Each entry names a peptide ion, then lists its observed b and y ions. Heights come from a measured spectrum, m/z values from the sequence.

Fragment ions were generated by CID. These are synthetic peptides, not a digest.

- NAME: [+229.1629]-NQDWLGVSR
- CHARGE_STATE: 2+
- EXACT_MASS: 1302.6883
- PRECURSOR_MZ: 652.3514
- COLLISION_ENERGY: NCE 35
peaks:
262.151; 1 y(2) / 344.213; 6 b(1) / 361.219; 1 y(3) / 418.241; 4 y(4) / 472.272; 8 b(2) / 531.325; 3 y(5)
587.299; 100 b(3) / 717.404; 97 y(6) / 773.378; 8 b(4) / 832.431; 5 y(7) / 886.462; 11 b(5) / 943.484; 11 b(6)
960.490; 4 y(8) / 1042.552; 10 b(7) / 1129.584; 6 b(8)

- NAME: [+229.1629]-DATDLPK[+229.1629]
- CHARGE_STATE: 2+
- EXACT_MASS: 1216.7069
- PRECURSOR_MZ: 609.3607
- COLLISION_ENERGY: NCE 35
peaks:
345.197; 14 b(1) / 376.276; 24 y(1) / 416.234; 7 b(2) / 473.328; 42 y(2) / 517.282; 7 b(3) / 586.413; 66 y(3)
632.309; 100 b(4) / 701.440; 6 y(4) / 745.393; 25 b(5) / 802.487; 7 y(5) / 842.446; 1 b(6) / 873.524; 11 y(6)

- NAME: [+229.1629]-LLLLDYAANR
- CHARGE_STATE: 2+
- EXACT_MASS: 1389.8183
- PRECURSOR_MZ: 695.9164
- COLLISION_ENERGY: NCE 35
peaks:
343.254; 22 b(1) / 360.199; 3 y(3) / 431.236; 5 y(4) / 456.338; 22 b(2) / 524.793; 3 y(9)++ / 569.422; 19 b(3)
594.299; 100 y(5) / 682.506; 15 b(4) / 709.326; 7 y(6) / 797.533; 94 b(5) / 822.410; 16 y(7) / 935.495; 16 y(8)
960.597; 6 b(6) / 1031.634; 7 b(7) / 1048.579; 21 y(9) / 1102.671; 4 b(8) / 1216.714; 7 b(9)

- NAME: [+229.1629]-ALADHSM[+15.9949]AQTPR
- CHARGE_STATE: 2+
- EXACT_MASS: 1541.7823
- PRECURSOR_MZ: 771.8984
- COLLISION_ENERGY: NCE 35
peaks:
272.172; 4 y(2) / 301.207; 5 b(1) / 373.219; 3 y(3) / 414.291; 10 b(2) / 485.328; 10 b(3) / 486.245; 2 b(7)++
501.278; 2 y(4) / 521.763; 15 b(8)++ / 572.315; 8 y(5) / 585.792; 2 b(9)++ / 600.355; 100 b(4) / 684.843; 3 b(11)++
719.350; 5 y(6) / 737.414; 10 b(5) / 806.383; 5 y(7) / 824.446; 3 b(6) / 943.441; 57 y(8) / 971.482; 1 b(7)
1042.519; 2 b(8) / 1058.468; 7 y(9) / 1129.505; 8 y(10) / 1170.578; 4 b(9) / 1242.590; 5 y(11) / 1271.625; 2 b(10)
1368.678; 1 b(11)

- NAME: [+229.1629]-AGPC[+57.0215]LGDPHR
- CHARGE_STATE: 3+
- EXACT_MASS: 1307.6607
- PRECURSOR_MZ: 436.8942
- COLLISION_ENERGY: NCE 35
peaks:
175.119; 12 y(1) / 205.119; 41 y(3)++ / 262.632; 13 y(4)++ / 291.143; 10 y(5)++ / 301.207; 2 b(1) / 312.178; 9 y(2)
347.685; 14 y(6)++ / 358.229; 31 b(2) / 409.231; 90 y(3) / 455.282; 4 b(3) / 476.227; 3 y(8)++ / 504.738; 1 y(9)++
524.258; 67 y(4) / 567.782; 17 b(9)++ / 581.279; 100 y(5) / 615.312; 81 b(4) / 694.363; 28 y(6) / 728.396; 7 b(5)
785.418; 2 b(6) / 854.394; 2 y(7) / 900.445; 17 b(7)

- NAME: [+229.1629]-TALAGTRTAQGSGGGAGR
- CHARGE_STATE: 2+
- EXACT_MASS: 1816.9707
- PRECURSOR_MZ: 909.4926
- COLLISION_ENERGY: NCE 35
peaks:
331.218; 26 b(1) / 360.199; 9 y(4) / 402.255; 35 b(2) / 474.242; 17 y(6) / 515.339; 52 b(3) / 537.774; 4 y(12)++
561.274; 9 y(7) / 586.376; 57 b(4) / 588.297; 4 y(13)++ / 600.849; 22 b(10)++ / 616.808; 4 y(14)++ / 618.295; 26 y(8)
629.359; 4 b(11)++ / 643.398; 13 b(5) / 652.327; 17 y(15)++ / 672.875; 13 b(12)++ / 701.386; 17 b(13)++ / 708.869; 17 y(16)++
729.897; 13 b(14)++ / 744.445; 39 b(6) / 746.354; 13 y(9) / 758.407; 35 b(15)++ / 793.926; 30 b(16)++ / 817.391; 61 y(10)
822.437; 100 b(17)++ / 918.439; 61 y(11) / 1001.594; 30 b(8) / 1072.631; 22 b(9) / 1074.540; 9 y(12) / 1175.588; 4 y(13)
1200.690; 22 b(10) / 1232.609; 22 y(14) / 1257.711; 26 b(11) / 1344.743; 9 b(12) / 1401.765; 9 b(13) / 1416.730; 4 y(16)
1458.786; 17 b(14) / 1515.808; 9 b(15) / 1586.845; 9 b(16) / 1643.866; 70 b(17)

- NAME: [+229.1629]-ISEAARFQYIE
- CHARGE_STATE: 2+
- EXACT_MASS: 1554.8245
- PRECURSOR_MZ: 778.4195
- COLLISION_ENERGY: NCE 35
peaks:
261.145; 2 y(2) / 343.254; 11 b(1) / 429.256; 8 b(6)++ / 430.286; 6 b(2) / 502.790; 4 b(7)++ / 559.329; 17 b(3)
566.819; 31 b(8)++ / 630.366; 11 b(4) / 648.351; 87 b(9)++ / 701.403; 9 b(5) / 704.893; 100 b(10)++ / 855.436; 3 y(6)
857.504; 5 b(6) / 926.473; 6 y(7) / 997.510; 22 y(8) / 1004.573; 3 b(7) / 1126.553; 6 y(9) / 1132.631; 6 b(8)
1213.585; 36 y(10) / 1295.695; 7 b(9)

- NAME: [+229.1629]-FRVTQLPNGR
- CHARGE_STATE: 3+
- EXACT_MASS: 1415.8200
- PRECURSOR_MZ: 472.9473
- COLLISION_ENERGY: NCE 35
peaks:
175.119; 17 y(1) / 267.173; 25 b(2)++ / 346.183; 8 y(3) / 367.232; 17 b(4)++ / 377.239; 8 b(1) / 431.261; 42 b(5)++
443.236; 100 y(4) / 487.803; 58 b(6)++ / 536.329; 17 b(7)++ / 556.320; 42 y(5) / 593.351; 42 b(8)++ / 621.861; 58 b(9)++
632.408; 17 b(3) / 684.379; 8 y(6)

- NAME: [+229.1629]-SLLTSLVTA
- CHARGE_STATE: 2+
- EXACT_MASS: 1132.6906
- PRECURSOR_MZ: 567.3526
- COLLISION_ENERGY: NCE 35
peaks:
191.103; 23 y(2) / 290.171; 5 y(3) / 543.370; 5 b(3) / 644.418; 2 b(4) / 731.450; 5 b(5) / 844.534; 32 b(6)
943.603; 100 b(7)

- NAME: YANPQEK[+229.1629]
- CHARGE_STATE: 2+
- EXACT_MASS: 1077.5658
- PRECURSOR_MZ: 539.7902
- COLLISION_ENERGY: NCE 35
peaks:
235.108; 8 b(2) / 349.151; 30 b(3) / 365.718; 68 y(4)++ / 376.276; 18 y(1) / 422.740; 85 y(5)++ / 446.203; 2 b(4)
458.258; 3 y(6)++ / 505.318; 16 y(2) / 574.262; 3 b(5) / 633.377; 5 y(3) / 703.305; 11 b(6) / 730.430; 100 y(4)
844.473; 5 y(5)

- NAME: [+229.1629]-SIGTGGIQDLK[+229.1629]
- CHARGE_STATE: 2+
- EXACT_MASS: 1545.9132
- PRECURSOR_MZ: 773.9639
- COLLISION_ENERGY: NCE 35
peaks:
317.202; 9 b(1) / 376.276; 21 y(1) / 430.286; 13 b(2) / 487.308; 8 b(3) / 489.360; 98 y(2) / 588.355; 13 b(4)
604.387; 10 y(3) / 645.377; 7 b(5) / 702.398; 10 b(6) / 732.445; 15 y(4) / 815.482; 13 b(7) / 845.529; 4 y(5)
902.551; 8 y(6) / 943.541; 8 b(8) / 959.572; 15 y(7) / 1058.568; 100 b(9) / 1060.620; 8 y(8) / 1117.641; 31 y(9)
1171.652; 14 b(10) / 1230.725; 11 y(10)

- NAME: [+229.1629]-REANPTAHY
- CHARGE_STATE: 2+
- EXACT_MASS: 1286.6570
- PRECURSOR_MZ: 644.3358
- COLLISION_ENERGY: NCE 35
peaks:
319.140; 21 y(2) / 386.271; 6 b(1) / 387.182; 1 y(7)++ / 390.177; 5 y(3) / 399.227; 2 b(5)++ / 449.751; 11 b(6)++
485.269; 23 b(7)++ / 491.225; 2 y(4) / 515.314; 7 b(2) / 553.799; 100 b(8)++ / 586.351; 8 b(3) / 588.278; 16 y(5)
700.394; 16 b(4) / 702.321; 4 y(6) / 773.358; 4 y(7) / 797.447; 1 b(5) / 898.494; 11 b(6) / 902.400; 2 y(8)
969.531; 53 b(7)

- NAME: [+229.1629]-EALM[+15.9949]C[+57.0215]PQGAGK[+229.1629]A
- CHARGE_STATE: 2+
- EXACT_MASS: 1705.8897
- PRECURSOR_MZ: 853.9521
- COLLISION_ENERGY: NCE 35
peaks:
359.213; 20 b(1) / 429.256; 6 y(7)++ / 430.250; 22 b(2) / 447.313; 6 y(2) / 504.334; 27 y(3) / 509.271; 3 y(8)++
543.334; 31 b(3) / 575.371; 20 y(4) / 582.789; 19 y(9)++ / 632.393; 41 y(5) / 674.849; 12 y(11)++ / 690.369; 27 b(4)
760.451; 4 y(6) / 809.428; 100 b(11)++ / 857.504; 27 y(7) / 947.453; 1 b(6) / 1017.535; 34 y(8) / 1075.511; 10 b(7)
1132.533; 6 b(8) / 1164.570; 22 y(9) / 1203.570; 17 b(9) / 1260.591; 2 b(10) / 1277.654; 7 y(10) / 1348.691; 11 y(11)